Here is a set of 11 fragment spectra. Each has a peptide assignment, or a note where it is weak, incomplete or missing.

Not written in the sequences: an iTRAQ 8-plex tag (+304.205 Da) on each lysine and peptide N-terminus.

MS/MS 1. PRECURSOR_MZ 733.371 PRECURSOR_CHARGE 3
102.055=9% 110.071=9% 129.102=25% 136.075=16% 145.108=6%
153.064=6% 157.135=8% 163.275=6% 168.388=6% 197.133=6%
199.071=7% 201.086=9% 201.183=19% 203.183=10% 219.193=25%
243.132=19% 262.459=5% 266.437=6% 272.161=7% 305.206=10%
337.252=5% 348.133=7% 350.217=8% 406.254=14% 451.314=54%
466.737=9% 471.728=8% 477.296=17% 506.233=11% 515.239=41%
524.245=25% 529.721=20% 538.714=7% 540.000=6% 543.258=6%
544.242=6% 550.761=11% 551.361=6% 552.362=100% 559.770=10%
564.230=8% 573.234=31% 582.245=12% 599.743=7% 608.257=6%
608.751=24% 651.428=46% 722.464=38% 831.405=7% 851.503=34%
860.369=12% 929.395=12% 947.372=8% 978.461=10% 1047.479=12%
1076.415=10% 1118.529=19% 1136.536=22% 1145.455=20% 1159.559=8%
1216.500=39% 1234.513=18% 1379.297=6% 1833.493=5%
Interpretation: TAT(+79.97)SDSESAIQ(+0.98)AVTK
Estimated confidence: 45%
Could also be: TATS(+79.97)DSESAIQAVTK at M+1 (30%); TAT(+79.97)SDSESAIQAVTK at M+1 (15%)
Protein match: Uncharacterized protein (PHATRDRAFT_43517, B7FSH6) | Organism: Phaeodactylum tricornutum | Precursor neutral mass: 2197.091 Da
Fragment ions, taking the likeliest candidate: y2 552.362; y1 451.314; y3 651.428; b9-H2O 1216.500; y4 722.464; y5 851.503; b9-H3PO4 1136.536; b8-H2O 1145.455; int(IQ(+0.98)) 243.132; b9 1234.513; b2 477.296; b1 406.254; b6-H2O 929.395; b5 860.369; b7-H3PO4 978.461; b7 1076.415; Imm-E 102.055; int(Q(+0.98)A) 201.086

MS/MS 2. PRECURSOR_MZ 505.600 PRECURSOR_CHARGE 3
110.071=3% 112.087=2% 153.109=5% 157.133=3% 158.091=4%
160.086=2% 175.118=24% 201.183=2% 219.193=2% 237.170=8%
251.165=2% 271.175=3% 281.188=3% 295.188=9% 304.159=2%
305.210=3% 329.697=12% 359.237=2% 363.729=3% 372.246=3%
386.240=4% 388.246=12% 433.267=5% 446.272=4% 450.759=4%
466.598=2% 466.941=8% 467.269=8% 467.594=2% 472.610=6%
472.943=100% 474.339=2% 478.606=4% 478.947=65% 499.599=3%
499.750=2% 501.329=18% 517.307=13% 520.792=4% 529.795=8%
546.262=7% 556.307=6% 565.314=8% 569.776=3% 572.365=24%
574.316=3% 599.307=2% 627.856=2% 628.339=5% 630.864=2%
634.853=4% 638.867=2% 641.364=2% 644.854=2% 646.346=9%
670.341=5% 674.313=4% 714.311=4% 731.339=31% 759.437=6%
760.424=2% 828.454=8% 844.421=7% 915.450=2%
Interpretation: T(+79.97)IAIGQNQER at M+1
Estimated confidence: 99%
Bond coverage: 7 of 9 | Protein match: Photosystem II D2 protein (psbD, A0T097) | Organism: Phaeodactylum tricornutum | Precursor neutral mass: 1513.778 Da (M+1 peak)
Fragment ions: y6 731.339; b3-H3PO4 572.365; y1 175.118; b2-H3PO4 501.329; y7 844.421; y4 546.262; b3 670.341; y1-NH3 158.091; y5 674.313; y6-NH3 714.311; cleaved tag 305.210; Imm-R-NH3 112.087; y8 915.450; y2 304.159; b2 599.307

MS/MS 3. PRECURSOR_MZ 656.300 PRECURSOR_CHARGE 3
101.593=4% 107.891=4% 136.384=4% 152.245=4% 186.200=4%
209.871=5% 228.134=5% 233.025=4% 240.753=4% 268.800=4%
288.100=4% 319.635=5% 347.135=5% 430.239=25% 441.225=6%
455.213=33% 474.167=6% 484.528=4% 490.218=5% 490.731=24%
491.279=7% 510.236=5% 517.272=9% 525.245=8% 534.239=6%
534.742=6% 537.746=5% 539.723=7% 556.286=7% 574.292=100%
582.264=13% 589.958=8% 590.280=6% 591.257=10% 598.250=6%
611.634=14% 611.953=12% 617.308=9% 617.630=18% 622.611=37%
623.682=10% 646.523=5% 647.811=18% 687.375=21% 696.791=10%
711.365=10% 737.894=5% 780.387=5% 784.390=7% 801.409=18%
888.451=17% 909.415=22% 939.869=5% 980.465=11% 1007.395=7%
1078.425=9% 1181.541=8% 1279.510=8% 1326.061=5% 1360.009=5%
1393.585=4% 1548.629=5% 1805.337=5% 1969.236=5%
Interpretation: ADGYS(+79.97)Q(+0.98)ASNLGSPSAR at M+1
Estimated confidence: 90%
Bond coverage: 9 of 15 | Protein match: Uncharacterized protein (PHATR_46710, B5Y3J4) | Organism: Phaeodactylum tricornutum | Precursor neutral mass: 1965.878 Da (M+1 peak)
Fragment ions: y6 574.292; y4 430.239; b6-H3PO4 909.415; y7 687.375; y8 801.409; y9 888.451; b7-H3PO4 980.465; b4 711.365; b7 1078.425; y5 517.272; b9 1279.510; b9-H3PO4 1181.541; b6 1007.395; y8-NH3 784.390; y6-H2O 556.286; b2 491.279; int(NL) 228.134; b5-H3PO4 780.387

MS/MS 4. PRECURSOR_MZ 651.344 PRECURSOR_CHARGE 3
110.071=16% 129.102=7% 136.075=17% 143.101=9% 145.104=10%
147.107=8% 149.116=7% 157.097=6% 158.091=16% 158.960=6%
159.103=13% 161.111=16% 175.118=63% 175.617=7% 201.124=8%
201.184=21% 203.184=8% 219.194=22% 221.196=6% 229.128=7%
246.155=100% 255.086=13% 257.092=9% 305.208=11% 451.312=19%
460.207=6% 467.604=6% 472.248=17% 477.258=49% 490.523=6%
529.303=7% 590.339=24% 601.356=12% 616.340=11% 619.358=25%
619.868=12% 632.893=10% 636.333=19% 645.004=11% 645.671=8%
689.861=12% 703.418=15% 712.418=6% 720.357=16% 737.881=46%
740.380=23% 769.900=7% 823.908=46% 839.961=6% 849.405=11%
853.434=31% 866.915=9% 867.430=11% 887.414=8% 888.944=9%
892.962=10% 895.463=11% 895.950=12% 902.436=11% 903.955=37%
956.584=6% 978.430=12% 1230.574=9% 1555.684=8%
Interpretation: GDIINREEFTPEAR at M+1
Estimated confidence: 99%
Bond coverage: 9 of 13 | Protein match: Phospho-2-dehydro-3-deoxyheptonate aldolase (AroA, B7FRJ9) | Organism: Phaeodactylum tricornutum | Precursor neutral mass: 1951.010 Da (M+1 peak)
Fragment ions: y2 246.155; y1 175.118; b2 477.258; y12^2 737.881; b12^2 853.434; b3 590.339; b10^2 740.380; y4 472.248; y1-NH3 158.091; y6 720.357; b4 703.418; b9^2 689.861; cleaved tag 305.208; y7 849.405; parent-H2O^3 645.004; b13^2 888.944; y10-H2O 1230.574; y2-NH3 229.128

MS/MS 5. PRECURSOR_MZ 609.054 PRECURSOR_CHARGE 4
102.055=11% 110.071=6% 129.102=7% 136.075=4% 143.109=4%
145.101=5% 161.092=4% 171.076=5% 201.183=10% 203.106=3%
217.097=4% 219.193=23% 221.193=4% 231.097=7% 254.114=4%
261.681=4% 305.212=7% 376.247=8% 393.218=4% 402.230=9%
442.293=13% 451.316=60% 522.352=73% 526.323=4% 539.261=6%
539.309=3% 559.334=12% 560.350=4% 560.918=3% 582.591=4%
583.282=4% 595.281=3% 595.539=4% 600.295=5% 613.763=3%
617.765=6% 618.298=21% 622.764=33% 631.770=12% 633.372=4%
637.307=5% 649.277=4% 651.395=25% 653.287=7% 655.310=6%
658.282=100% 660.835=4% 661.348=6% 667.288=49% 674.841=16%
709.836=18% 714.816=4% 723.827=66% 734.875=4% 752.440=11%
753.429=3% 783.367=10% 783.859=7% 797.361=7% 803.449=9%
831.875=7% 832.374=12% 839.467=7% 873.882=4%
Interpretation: AYGTS(+79.97)HSSSALFSTEAK at M+1
Estimated confidence: 40%
Could also be: AYGTSHS(+79.97)SSALFSTEAK at M+1 (25%); AYGT(+79.97)SHSSSALFSTEAK at M+1 (25%); AYGTSHSS(+79.97)SALFSTEAK at M+1 (10%)
Protein match: Uncharacterized protein (PTTT1_LOCUS13891, A0A8J9X2F1) | Organism: Phaeodactylum tricornutum | Precursor neutral mass: 2432.187 Da (M+1 peak)
Fragment ions, taking the likeliest candidate: b10-H2O^2 658.282; y2 522.352; b11^2 723.827; y1 451.316; b10^2 667.288; b9-H2O^2 622.764; y3 651.395; b10-H3PO4^2 618.298; b11-H3PO4^2 674.841; b13-H2O^2 13C 832.374; b9^2 631.770; y4 752.440; Imm-E 102.055; b1 376.247; cleaved tag 305.212; b13-H2O^2 831.875; int(TE) 231.097; y5 839.467; b12^2 797.361; b8-H3PO4^2 539.261; Imm-H 110.071; b11-H2O^2 714.816; Imm-Y 136.075; y2^2 261.681; b2 539.309

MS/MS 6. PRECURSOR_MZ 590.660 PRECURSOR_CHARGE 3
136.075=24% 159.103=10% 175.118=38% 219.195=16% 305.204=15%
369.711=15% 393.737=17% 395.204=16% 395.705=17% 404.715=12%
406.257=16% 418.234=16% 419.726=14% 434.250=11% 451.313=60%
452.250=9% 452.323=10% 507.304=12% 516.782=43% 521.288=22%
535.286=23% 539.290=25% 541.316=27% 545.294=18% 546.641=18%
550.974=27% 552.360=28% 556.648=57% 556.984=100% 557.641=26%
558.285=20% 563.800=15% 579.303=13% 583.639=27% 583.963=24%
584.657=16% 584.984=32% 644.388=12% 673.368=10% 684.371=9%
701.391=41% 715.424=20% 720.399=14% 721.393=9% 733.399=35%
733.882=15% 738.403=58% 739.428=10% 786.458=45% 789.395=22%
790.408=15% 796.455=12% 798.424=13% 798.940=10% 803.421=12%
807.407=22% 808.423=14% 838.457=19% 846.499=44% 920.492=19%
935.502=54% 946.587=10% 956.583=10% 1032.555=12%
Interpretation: TTPS(+79.97)IVAYTK at M+1
Estimated confidence: 75%
Could also be: anything else (25%)
Precursor neutral mass: 1768.958 Da (M+1 peak)
Fragment ions: y1 451.313; y4 786.458; y2 552.360; Imm-Y 136.075; y3 715.424; y4^2 393.737; b1 406.257; parent-NH3^3 584.657; b2 507.304; b4-H3PO4 673.368

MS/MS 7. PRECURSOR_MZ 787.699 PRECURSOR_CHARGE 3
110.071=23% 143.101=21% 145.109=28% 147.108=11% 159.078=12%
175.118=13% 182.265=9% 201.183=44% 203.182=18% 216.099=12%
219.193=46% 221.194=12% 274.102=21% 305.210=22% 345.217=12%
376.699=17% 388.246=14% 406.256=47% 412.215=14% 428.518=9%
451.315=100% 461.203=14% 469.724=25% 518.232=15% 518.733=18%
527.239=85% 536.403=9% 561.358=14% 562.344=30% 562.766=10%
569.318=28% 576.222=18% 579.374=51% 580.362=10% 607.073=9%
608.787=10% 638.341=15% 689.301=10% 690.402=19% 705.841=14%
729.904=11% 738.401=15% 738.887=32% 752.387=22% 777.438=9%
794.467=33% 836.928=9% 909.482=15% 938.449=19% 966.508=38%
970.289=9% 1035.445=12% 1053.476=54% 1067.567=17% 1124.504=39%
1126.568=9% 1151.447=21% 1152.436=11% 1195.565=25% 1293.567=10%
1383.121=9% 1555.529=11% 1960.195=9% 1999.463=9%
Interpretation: TYS(+79.97)NADDAATGDSQQK at M+1
Estimated confidence: 99%
Bond coverage: 9 of 15 | Protein match: RNA helicase (PTTT1_LOCUS30319, A0A8J9S9X0) | Organism: Phaeodactylum tricornutum | Precursor neutral mass: 2360.075 Da (M+1 peak)
Fragment ions: y1 451.315; b7-H3PO4 1053.476; y2 579.374; b1 406.256; b8-H3PO4 1124.504; y6 966.508; y4 794.467; y2-NH3 562.344; b2 569.318; b9-H3PO4 1195.565; cleaved tag 305.210; b4-H3PO4 752.387; b7 1151.447; int(TGD) 274.102; y3-NH3 690.402; b6-H3PO4 938.449; y7 1067.567; b3-H3PO4 638.341; y5 909.482; y2-H2O 561.358; y4-NH3 777.438

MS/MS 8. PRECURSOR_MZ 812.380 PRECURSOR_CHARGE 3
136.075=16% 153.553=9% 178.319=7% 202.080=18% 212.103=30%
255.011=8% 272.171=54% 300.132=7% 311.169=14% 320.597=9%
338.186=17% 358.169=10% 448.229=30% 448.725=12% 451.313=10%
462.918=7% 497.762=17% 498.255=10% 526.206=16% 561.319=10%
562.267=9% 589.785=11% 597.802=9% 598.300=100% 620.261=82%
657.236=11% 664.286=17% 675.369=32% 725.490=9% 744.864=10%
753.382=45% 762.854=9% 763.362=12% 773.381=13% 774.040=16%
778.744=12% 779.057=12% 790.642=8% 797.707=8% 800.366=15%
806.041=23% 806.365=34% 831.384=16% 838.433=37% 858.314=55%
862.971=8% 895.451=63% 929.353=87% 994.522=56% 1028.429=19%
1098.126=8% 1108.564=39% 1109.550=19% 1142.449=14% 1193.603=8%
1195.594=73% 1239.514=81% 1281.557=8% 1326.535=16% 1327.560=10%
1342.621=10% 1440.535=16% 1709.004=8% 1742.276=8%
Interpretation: AANNYGVNSPNVASNMSS(+79.97)PR at M+1
Estimated confidence: 90%
Could also be: AANNYGVNSPNVASNMS(+79.97)SPR at M+1 (10%)
Bond coverage: 13 of 19 | Protein match: Uncharacterized protein (PTTT1_LOCUS19151, A0A8J9X2U3) | Organism: Phaeodactylum tricornutum | Precursor neutral mass: 2434.118 Da (M+1 peak)
Fragment ions, taking the likeliest candidate: y8 929.353; y11^2 620.261; y11 1239.514; b9 1195.594; b6 895.451; b7 994.522; y7 858.314; y2 272.171; b8 1108.564; b5 838.433; parent-NH3^3 806.365; b4 675.369; int(PN) 212.103; parent-H2O^3 806.041; y9 1028.429; int(NS) 202.080; y8-H3PO4 831.384; y4 526.206; Imm-Y 136.075; y12 1326.535; y10 1142.449; int(PNV) 311.169; y5 657.236; int(GVNS) 358.169; y13-H3PO4 1342.621

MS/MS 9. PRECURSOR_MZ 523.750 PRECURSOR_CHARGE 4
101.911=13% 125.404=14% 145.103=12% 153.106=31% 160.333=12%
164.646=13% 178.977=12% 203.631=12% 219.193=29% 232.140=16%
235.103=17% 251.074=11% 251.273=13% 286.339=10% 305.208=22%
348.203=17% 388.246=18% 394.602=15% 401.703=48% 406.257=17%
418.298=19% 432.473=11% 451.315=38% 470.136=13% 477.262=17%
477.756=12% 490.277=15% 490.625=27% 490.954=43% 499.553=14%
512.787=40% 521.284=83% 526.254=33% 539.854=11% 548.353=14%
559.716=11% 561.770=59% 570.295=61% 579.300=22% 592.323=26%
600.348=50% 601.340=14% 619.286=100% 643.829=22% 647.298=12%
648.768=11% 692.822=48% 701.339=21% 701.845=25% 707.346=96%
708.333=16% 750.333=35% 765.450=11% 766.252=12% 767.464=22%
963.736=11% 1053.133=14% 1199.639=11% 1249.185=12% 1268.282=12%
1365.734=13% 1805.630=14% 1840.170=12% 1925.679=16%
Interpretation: TDADFDAARGS(+79.97)PSALGR at M+1
Estimated confidence: 98%
Bond coverage: 9 of 16 | Protein match: Nuclear pore complex protein Nup160 (PHATRDRAFT_49307, B7GA60) | Organism: Phaeodactylum tricornutum | Precursor neutral mass: 2090.971 Da (M+1 peak)
Fragment ions: y12^2 619.286; b4 707.346; b2 521.284; y12-H3PO4^2 570.295; y11^2 561.770; y6 600.348; y13^2 692.822; y11-H3PO4^2 512.787; y14^2 750.333; y10^2 526.254; b3 592.323; y14-H3PO4^2 13C 701.845; y13-H3PO4^2 643.829; y14-H3PO4^2 701.339; b1 406.257; y10-H3PO4^2 477.262; y2 232.140

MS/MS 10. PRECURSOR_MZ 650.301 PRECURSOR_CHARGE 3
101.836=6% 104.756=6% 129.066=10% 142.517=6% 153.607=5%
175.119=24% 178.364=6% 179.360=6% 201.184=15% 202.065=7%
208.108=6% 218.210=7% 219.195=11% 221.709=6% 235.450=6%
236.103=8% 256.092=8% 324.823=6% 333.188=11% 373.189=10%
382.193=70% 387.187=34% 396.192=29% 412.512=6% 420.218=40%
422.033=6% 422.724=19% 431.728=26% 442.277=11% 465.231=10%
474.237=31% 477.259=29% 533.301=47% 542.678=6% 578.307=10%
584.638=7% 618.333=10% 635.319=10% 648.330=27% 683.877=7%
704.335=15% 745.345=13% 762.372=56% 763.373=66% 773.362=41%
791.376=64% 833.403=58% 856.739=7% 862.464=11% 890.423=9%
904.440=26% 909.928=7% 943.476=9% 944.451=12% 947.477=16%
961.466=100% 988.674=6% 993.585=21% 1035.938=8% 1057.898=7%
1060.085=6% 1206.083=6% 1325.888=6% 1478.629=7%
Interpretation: GN(+0.98)T(+79.97)GSSVGAANDLSSAR
Estimated confidence: 90%
Bond coverage: 10 of 16 | Protein match: Uncharacterized protein (PHATRDRAFT_42689, B7FP70) | Organism: Phaeodactylum tricornutum | Precursor neutral mass: 1947.881 Da
Fragment ions: y10 961.466; b6-H3PO4 791.376; y8 833.403; y7 762.372; y5 533.301; y4 420.218; b2 477.259; y6 648.330; y9 904.440; y1 175.119; b8-H3PO4 947.477; y7-NH3 745.345; y10-NH3 944.451; y3 333.188; int(GA) 129.066

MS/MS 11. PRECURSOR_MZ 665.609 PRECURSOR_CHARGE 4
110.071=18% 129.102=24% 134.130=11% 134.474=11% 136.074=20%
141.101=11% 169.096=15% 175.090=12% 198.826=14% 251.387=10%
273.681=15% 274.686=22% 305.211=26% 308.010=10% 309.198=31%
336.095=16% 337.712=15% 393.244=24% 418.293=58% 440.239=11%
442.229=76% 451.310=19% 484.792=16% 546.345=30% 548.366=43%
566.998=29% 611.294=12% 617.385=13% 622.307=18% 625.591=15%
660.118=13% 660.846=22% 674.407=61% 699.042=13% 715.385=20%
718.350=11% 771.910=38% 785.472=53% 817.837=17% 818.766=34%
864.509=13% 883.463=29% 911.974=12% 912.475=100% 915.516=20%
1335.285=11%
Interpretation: IQQPSGVATFNLGSAPAS(+79.97)PK at M+1
Estimated confidence: 80%
Could also be: IQQPSGVATFN(+0.98)LGSAPAS(+79.97)PK (10%)
Protein match: Arf-GAP domain-containing protein (PTTT1_LOCUS2422, A0A8J9SMI8) | Organism: Phaeodactylum tricornutum | Precursor neutral mass: 2658.407 Da (M+1 peak)
Fragment ions, taking the likeliest candidate: y5^2 442.229; b3 674.407; b1 418.293; y5-H3PO4 785.472; y2 548.366; y3-H3PO4^2 309.198; b2 546.345; cleaved tag 305.211; y5-H3PO4^2 393.244; parent-H2O^4 660.846; y2^2 274.686; b6 915.516; y1 451.310; int(PAS(+79.97)) 336.095; int(AP) 169.096; y3-H3PO4 617.385; int(AP-CO) 141.101

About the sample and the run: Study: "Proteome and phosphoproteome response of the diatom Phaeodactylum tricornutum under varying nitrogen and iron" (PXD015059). Sample species: Phaeodactylum tricornutum. The diatom Phaeodactylum tricornutum was grown under varying iron levels over a diel cycle, or under short-term nitrogen changes with different nitrogen sources. The proteome and phosphoproteome were profiled with iTRAQ labelling to find phosphorylation changes tied to nutrient status. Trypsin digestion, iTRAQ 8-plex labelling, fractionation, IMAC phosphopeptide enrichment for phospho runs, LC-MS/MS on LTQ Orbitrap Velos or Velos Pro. The sample was digested using trypsin. The instrument in this experiment was LTQ Orbitrap Velos.